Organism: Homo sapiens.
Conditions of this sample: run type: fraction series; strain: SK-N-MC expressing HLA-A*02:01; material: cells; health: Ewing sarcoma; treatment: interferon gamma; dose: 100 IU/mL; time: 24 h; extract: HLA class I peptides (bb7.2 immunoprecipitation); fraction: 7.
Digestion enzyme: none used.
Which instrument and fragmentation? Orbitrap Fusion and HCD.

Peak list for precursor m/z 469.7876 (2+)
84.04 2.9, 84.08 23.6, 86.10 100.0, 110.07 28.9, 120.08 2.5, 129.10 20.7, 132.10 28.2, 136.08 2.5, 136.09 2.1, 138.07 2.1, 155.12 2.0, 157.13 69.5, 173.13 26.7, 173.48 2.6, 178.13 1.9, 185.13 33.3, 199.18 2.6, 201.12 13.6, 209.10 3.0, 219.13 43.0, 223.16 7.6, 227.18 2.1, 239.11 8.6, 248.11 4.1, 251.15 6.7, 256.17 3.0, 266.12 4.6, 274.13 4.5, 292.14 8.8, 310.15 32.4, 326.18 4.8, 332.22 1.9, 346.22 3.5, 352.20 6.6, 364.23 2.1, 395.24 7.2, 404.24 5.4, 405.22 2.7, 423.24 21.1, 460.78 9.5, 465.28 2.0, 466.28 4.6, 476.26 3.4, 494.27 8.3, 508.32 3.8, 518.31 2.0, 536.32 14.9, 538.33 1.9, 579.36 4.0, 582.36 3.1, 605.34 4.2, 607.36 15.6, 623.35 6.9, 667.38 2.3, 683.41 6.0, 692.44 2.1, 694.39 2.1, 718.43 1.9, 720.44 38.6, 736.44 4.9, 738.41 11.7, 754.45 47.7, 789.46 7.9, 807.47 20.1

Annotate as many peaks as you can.
132.10 -> y1 +L | 219.13 -> y2 +S | 332.22 -> y3 +L | 582.36 -> y5 +HI | 683.41 -> y6 +T | 754.45 -> y7 +A | 185.13 -> b2 +AL | 256.17 -> b3 +A | 494.27 -> b5 +TH | 607.36 -> b6 +I | 720.44 -> b7 +L | 807.47 -> b8 +S | 404.24 -> b8 2+ | 201.12 -> y2-H2O | 736.44 -> y7-H2O | 476.26 -> b5-H2O | 789.46 -> b8-H2O | 157.13 -> a2 | 466.28 -> a5 | 579.36 -> a6 | 692.44 -> a7 | 460.78 -> precursor-H2O 2+ | 199.18 -> int(IL-CO) | 223.16 -> int(HI-CO) | 227.18 -> int(IL) | 239.11 -> int(TH) | 251.15 -> int(HI) | 292.14 -> int(ATH-H2O) | 310.15 -> int(ATH) | 352.20 -> int(THI) | 364.23 -> int(HIL) | 423.24 -> int(LATH) | 465.28 -> int(THIL) | 86.10 -> immonium L/I | 110.07 -> immonium H

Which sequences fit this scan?
ALATHILSL
Chance of being right: 99%
Runners-up: none found
Probable second peptide in the scan: SLAELVHAV, charge 2, m/z 469.77; its peaks: 326.18 -> y3 | 538.33 -> y5 | 667.38 -> y6 | 738.41 -> y7